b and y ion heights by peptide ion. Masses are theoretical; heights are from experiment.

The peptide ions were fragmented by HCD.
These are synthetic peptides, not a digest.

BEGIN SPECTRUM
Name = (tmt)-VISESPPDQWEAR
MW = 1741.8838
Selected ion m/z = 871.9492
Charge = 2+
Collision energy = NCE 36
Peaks
175.119: 240 <y1>; 246.156: 380 <y2>; 329.239: 889 <b1>
375.199: 60 <y3>; 442.323: 430 <b2>; 499.738: 20 <y8++>
529.355: 220 <b3>; 561.278: 70 <y4>; 658.397: 470 <b4>
689.337: 999 <y5>; 745.429: 669 <b5>; 804.363: 50 <y6>
842.482: 20 <b6>; 901.416: 80 <y7>; 998.469: 490 <y8>
1054.562: 330 <b8>; 1085.501: 390 <y9>; 1182.620: 170 <b9>
1214.544: 100 <y10>; 1301.576: 450 <y11>; 1368.700: 30 <b10>
1414.660: 519 <y12>; 1497.742: 50 <b11>; 1568.779: 70 <b12>
END SPECTRUM

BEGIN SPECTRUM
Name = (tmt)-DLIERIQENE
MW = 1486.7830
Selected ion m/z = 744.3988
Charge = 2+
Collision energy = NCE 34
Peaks
148.060: 50 <y1>; 262.103: 80 <y2>; 345.197: 999 <b1>
391.146: 20 <y3>; 428.758: 170 <b5++>; 458.281: 220 <b2>
485.300: 20 <b6++>; 549.329: 90 <b7++>; 571.365: 260 <b3>
613.851: 220 <b8++>; 670.872: 250 <b9++>; 700.408: 160 <b4>
788.390: 110 <y6>; 856.509: 20 <b5>; 917.432: 80 <y7>
969.593: 10 <b6>; 1030.516: 90 <y8>; 1143.600: 240 <y9>
END SPECTRUM

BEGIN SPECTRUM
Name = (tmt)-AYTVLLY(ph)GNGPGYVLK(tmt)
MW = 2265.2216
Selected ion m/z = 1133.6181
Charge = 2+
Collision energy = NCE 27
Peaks
301.207: 250 <b1>; 376.276: 999 <y1>; 464.271: 340 <b2>
489.360: 549 <y2>; 565.318: 350 <b3>; 588.428: 280 <y3>
664.387: 989 <b4>; 751.492: 100 <y4>; 777.471: 809 <b5>
890.555: 749 <b6>; 905.566: 350 <y6>; 962.587: 410 <y7>
1076.630: 210 <y8>; 1190.606: 130 <b8>; 1304.649: 220 <b9>
1361.670: 270 <b10>; 1376.681: 470 <y10>; 1489.765: 330 <y11>
1602.849: 539 <y12>; 1678.808: 90 <b13>; 1701.918: 70 <y13>
1777.876: 130 <b14>; 1802.965: 100 <y14>; 1890.960: 140 <b15>
1966.029: 70 <y15>
END SPECTRUM

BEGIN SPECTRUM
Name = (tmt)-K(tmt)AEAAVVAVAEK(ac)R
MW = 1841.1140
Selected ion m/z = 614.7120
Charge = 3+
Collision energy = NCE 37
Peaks
175.119: 200 <y1>; 294.218: 60 <b1++>; 329.736: 20 <b2++>
345.224: 330 <y2>; 394.258: 410 <b3++>; 429.776: 290 <b4++>
465.295: 999 <b5++>; 474.267: 40 <y3>; 514.829: 809 <b6++>
545.304: 190 <y4>; 564.363: 599 <b7++>; 599.882: 679 <b8++>
644.373: 230 <y5>; 649.416: 160 <b9++>; 684.934: 80 <b10++>
715.410: 450 <y6>; 749.456: 60 <b11++>; 787.508: 30 <b3>
814.478: 360 <y7>; 834.508: 40 <b12++>; 858.545: 60 <b4>
913.547: 130 <y8>; 929.582: 110 <b5>; 984.584: 90 <y9>
1028.651: 70 <b6>; 1055.621: 100 <y10>; 1127.719: 30 <b7>
1184.663: 20 <y11>; 1255.700: 40 <y12>
END SPECTRUM

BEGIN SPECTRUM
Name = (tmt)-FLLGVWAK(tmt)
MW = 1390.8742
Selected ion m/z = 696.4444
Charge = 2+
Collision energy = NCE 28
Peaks
376.276: 460 <y1>; 377.239: 589 <b1>; 447.313: 480 <y2>
490.323: 739 <b2>; 603.407: 999 <b3>; 633.392: 949 <y3>
660.428: 360 <b4>; 732.461: 260 <y4>; 759.497: 809 <b5>
789.482: 959 <y5>; 902.566: 400 <y6>; 945.576: 200 <b6>
1015.650: 270 <y7>; 1016.613: 250 <b7>
END SPECTRUM

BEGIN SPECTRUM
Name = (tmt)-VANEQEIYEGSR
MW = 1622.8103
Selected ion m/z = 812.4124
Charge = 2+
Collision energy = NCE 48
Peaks
175.119: 819 <y1>; 262.151: 100 <y2>; 319.172: 749 <y3>
329.239: 999 <b1>; 400.276: 509 <b2>; 448.215: 120 <y4>
514.319: 569 <b3>; 611.278: 140 <y5>; 643.361: 480 <b4>
724.362: 140 <y6>; 771.420: 340 <b5>; 853.405: 30 <y7>
900.462: 260 <b6>; 981.464: 40 <y8>; 1013.547: 30 <b7>
1295.586: 20 <y11>
END SPECTRUM

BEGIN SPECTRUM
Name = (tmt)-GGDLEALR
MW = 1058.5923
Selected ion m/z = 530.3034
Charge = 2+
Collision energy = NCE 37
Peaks
175.119: 949 <y1>; 287.192: 50 <b1>; 288.203: 70 <y2>
344.213: 40 <b2>; 359.240: 480 <y3>; 459.240: 969 <b3>
488.283: 50 <y4>; 572.324: 450 <b4>; 601.367: 759 <y5>
701.367: 999 <b5>; 716.394: 30 <y6>; 772.404: 739 <b6>
773.415: 190 <y7>; 885.488: 180 <b7>
END SPECTRUM

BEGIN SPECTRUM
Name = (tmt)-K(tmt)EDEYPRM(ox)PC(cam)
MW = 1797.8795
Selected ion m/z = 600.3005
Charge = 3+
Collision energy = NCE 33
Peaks
179.048: 80 <y1>; 276.101: 470 <y2>; 294.218: 60 <b1++>
358.739: 160 <b2++>; 416.252: 999 <b3++>; 423.137: 30 <y3>
480.774: 300 <b4++>; 562.305: 330 <b5++>; 610.832: 50 <b6++>
676.291: 50 <y5>; 688.882: 60 <b7++>; 839.354: 30 <y6>
968.396: 50 <y7>
END SPECTRUM

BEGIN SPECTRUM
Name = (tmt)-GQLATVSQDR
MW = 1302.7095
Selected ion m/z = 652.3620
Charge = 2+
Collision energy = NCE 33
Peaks
175.119: 999 <y1>; 287.192: 130 <b1>; 290.146: 40 <y2>
415.250: 220 <b2>; 418.204: 20 <y3>; 505.237: 70 <y4>
528.334: 160 <b3>; 599.371: 180 <b4>; 604.305: 40 <y5>
700.419: 150 <b5>; 705.353: 60 <y6>; 776.390: 90 <y7>
799.488: 130 <b6>; 886.520: 50 <b7>; 889.474: 60 <y8>
1017.532: 30 <y9>; 1129.605: 170 <b9>
END SPECTRUM

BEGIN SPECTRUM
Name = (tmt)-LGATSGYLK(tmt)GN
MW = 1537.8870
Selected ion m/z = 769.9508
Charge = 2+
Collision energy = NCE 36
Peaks
343.254: 969 <b1>; 400.276: 490 <b2>; 471.313: 539 <b3>
547.340: 569 <y3>; 572.361: 410 <b4>; 659.393: 380 <b5>
660.424: 450 <y4>; 675.413: 999 <b9++>; 703.924: 500 <b10++>
716.414: 490 <b6>; 823.488: 110 <y5>; 879.477: 969 <b7>
880.509: 629 <y6>; 967.541: 559 <y7>; 992.561: 629 <b8>
1068.589: 480 <y8>; 1139.626: 210 <y9>; 1196.647: 969 <y10>
END SPECTRUM

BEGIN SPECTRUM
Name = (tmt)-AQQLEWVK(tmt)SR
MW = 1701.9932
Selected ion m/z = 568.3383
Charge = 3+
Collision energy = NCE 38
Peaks
175.119: 430 <y1>; 262.151: 110 <y2>; 301.207: 290 <b1>
310.208: 40 <y3++>; 359.742: 70 <y4++>; 429.266: 420 <b2>
452.782: 999 <y5++>; 517.303: 100 <y6++>; 557.324: 859 <b3>
573.845: 130 <y7++>; 619.409: 140 <y3>; 637.875: 140 <y8++>
670.409: 340 <b4>; 701.904: 280 <y9++>; 718.477: 80 <y4>
721.432: 220 <b8++>; 764.948: 380 <b9++>; 799.451: 649 <b5>
904.557: 150 <y5>; 985.530: 120 <b6>; 1033.599: 120 <y6>
1084.599: 50 <b7>; 1146.683: 30 <y7>
END SPECTRUM

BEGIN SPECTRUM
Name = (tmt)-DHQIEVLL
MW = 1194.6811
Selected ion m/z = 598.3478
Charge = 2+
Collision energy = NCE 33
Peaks
245.186: 60 <y2>; 362.203: 170 <b4++>; 426.724: 999 <b5++>
476.258: 290 <b6++>; 482.256: 60 <b2>; 532.801: 10 <b7++>
610.315: 80 <b3>; 723.399: 30 <b4>; 852.441: 90 <b5>
951.510: 50 <b6>
END SPECTRUM